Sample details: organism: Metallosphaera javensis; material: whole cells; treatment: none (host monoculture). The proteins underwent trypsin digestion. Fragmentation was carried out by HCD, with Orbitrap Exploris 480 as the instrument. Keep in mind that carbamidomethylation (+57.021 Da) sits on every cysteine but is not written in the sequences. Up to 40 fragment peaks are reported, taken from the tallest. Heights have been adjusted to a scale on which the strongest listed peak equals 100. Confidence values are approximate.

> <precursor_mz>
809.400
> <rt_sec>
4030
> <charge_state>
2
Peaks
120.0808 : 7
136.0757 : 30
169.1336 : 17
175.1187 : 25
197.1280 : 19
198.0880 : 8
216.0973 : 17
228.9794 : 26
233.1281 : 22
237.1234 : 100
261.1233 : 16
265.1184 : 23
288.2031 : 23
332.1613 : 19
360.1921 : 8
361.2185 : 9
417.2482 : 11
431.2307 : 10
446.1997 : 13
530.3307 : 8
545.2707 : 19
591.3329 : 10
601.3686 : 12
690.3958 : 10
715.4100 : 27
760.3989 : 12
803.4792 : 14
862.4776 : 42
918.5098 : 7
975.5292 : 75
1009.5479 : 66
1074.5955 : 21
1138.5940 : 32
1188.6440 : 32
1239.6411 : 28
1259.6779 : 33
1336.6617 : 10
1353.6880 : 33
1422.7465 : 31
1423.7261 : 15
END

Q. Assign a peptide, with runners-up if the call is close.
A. TYNTEFFNALELR 0.99

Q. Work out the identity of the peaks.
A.
175.12: y1
288.20: y2
417.25: y3
530.33: y4
601.37: y5
715.41: y6
862.48: y7
1009.55: y8
1138.59: y9
1239.64: y10
1353.69: y11
265.12: b2
1336.66: y11-NH3
237.12: a2
198.09: int NT-H2O
216.10: int NT
120.08: immonium F
136.08: immonium Y
Likely co-fragmented peptide: VPYANVGDLVMVSVR (2+), giving b2 197.13, b3 360.19, y3 361.22, b4 431.23, b5 545.27, y5 591.33, y6 690.40, y7 803.48, y8 918.51, y9 975.53, y10 1074.60, y11 1188.64, y12 1259.68, y13 1422.75